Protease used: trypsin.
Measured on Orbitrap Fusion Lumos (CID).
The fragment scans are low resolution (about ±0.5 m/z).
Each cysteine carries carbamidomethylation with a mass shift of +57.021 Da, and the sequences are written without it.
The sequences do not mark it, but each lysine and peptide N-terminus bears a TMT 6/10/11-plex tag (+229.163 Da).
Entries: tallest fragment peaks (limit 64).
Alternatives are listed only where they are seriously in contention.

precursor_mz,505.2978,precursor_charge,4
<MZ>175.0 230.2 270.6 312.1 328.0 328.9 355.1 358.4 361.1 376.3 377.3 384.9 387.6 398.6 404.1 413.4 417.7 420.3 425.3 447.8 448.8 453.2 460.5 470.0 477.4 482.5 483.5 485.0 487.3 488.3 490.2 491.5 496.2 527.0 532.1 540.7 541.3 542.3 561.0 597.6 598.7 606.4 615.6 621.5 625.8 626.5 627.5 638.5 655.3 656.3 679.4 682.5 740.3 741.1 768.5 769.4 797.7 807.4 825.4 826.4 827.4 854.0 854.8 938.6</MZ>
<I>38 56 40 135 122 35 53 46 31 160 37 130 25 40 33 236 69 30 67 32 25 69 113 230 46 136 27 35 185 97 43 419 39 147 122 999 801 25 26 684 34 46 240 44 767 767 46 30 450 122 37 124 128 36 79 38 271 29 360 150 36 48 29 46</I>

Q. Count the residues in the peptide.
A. It has 17 residues.

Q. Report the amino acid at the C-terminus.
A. Arginine (R).

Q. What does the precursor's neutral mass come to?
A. A neutral mass of 2017.162 Da follows from (m/z − 1.00728) × 4.

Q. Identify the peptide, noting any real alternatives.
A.
1) RPGLLGASVLGLDDIHR, probability 99%

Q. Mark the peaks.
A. 540.7 [b9++]; 625.8 [b11++]; 597.6 [b10++]; 655.3 [y5]; 491.5 [b8++]; 825.4 [y7]; 797.7 [b14++]; 615.6 [b16+++]; 413.4 [y7++]; 470.0 [y8++]; 826.4 [y7 13C]; 482.5 [b8-H2O++]; 312.1 [y2]; 384.9 [y6++]; 740.3 [y14++ or b13++]; 682.5 [b12++]; 656.3 [y5 13C]; 532.1 [b9-H2O++]; 425.3 [y3]; 938.6 [y8]; 175.0 [y1]; 807.4 [y7-H2O]

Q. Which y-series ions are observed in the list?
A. y1, y2, y3, y5, y6, y7 and y8.